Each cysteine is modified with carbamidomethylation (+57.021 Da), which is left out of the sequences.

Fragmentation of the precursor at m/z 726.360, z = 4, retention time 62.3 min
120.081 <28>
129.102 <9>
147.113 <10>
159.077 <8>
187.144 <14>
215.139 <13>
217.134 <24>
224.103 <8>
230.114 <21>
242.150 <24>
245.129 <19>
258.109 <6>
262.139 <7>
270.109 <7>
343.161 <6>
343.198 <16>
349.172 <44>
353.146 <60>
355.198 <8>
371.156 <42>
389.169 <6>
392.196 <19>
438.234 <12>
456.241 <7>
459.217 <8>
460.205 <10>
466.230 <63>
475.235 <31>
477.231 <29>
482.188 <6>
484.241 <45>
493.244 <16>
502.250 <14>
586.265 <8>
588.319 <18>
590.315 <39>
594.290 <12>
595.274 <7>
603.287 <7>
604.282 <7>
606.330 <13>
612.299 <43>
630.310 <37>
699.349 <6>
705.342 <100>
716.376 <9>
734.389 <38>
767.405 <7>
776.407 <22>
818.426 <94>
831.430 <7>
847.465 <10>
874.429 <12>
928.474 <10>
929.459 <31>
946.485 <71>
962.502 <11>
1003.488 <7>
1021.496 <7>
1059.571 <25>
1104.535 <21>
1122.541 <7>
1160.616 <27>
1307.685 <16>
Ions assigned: y1 = 147.113, y2 = 262.139, y3 = 349.172, y4 = 477.231, y5 = 590.315, y6 = 705.342, y7 = 818.426, y8 = 946.485, y9 = 1059.571, y10 = 1160.616, y11 = 1307.685, y13++ = 776.407, b11++ = 612.299, y1-H2O = 129.102, y4-H2O = 459.217, y4-NH3 = 460.205, y4-H2O++ = 230.114, y8-H2O = 928.474, y8-NH3 = 929.459, y13-H2O++ = 767.405, y14-H2O++ = 831.430, a3 = 392.196, int(SA) = 159.077, int(TL-CO) = 187.144, int(TL) = 215.139, int(PF-CO) = 217.134, int(LQ) = 242.150, int(PF) = 245.129, int(TLQ) = 343.198, int(ESAT) = 389.169, int(PFFT) = 493.244, int(PFFTL) = 606.330, int(PFFTLQ) = 734.389, Imm-F = 120.081
ID: YQQSSKESATLQPFFTLQLDIQSDK
Confidence: very likely
Lower-ranked matches: n/a
Theoretical neutral mass: 2901.4396 Da; Species: Homo sapiens; Observed mass: 2901.411 Da; Order not fixed by the main ion series: Y1-L11, P13-F14

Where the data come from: Material from Homo sapiens was analysed. Precursor fragmentation: HCD.